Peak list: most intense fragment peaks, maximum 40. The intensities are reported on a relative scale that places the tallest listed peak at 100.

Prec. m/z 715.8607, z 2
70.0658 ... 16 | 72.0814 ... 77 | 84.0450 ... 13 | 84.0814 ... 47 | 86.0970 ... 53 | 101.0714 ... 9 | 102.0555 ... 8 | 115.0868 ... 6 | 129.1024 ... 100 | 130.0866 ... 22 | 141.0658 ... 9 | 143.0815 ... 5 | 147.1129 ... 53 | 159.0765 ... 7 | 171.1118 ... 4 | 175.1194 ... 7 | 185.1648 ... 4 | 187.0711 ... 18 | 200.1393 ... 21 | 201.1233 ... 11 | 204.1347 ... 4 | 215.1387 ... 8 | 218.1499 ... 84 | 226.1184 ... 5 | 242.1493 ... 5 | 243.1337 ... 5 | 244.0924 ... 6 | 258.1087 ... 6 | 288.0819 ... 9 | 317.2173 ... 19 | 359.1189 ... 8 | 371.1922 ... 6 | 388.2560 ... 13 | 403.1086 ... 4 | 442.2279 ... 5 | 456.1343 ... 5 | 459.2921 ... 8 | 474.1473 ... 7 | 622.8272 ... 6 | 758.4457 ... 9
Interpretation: ADGDDAKDALAAVAK (confidence 99%)
Mods: none
Elemental formula: C59H99N17O24
Calculated mass: 1429.7049 Da
Precursor error: +1.4 ppm
Bond coverage: 10 of 14
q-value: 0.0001
From protein: Phosphocarrier protein HPr (FTRO_0040660, A0A3F3H1B3)
Location: 66-80
Protein's organism: Fructobacillus tropaeoli
Measured neutral mass: 1429.707 Da
Stretches of unproven order: A1-D2, A6-K7, D8-L10
Annotation: 129.10 = y1-H2O; 218.15 = y2; 72.08 = V immonium; 147.11 = y1; 86.10 = L/I immonium; 84.08 = K-NH3 immonium; 130.09 = y1-NH3; 200.14 = y2-H2O; 317.22 = y3; 187.07 = b2; 388.26 = y4; 201.12 = y2-NH3; 288.08 = int. DGD; 758.45 = y8; 359.12 = b4; 459.29 = y5; 159.08 = a2; 474.15 = b5; 115.09 = int. AA-CO; 622.83 = y13^2; 244.09 = b3; 371.19 = int. DALA; 456.13 = b5-H2O; 143.08 = int. AA; 242.15 = int. AAV; 403.11 = int. DGDD; 171.11 = int. AV

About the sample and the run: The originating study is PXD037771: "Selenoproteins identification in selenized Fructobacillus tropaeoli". Sample source (organism): Fructobacillus tropaeoli. Sample details: strain: CRL 2034; material: cell-free extract; medium: MRSf; time: 24 h growth; extract: size-exclusion chromatography selenium peak fraction, trypsin digest. For digestion, trypsin was used. The instrument was Q Exactive HF, and the fragmentation method was HCD.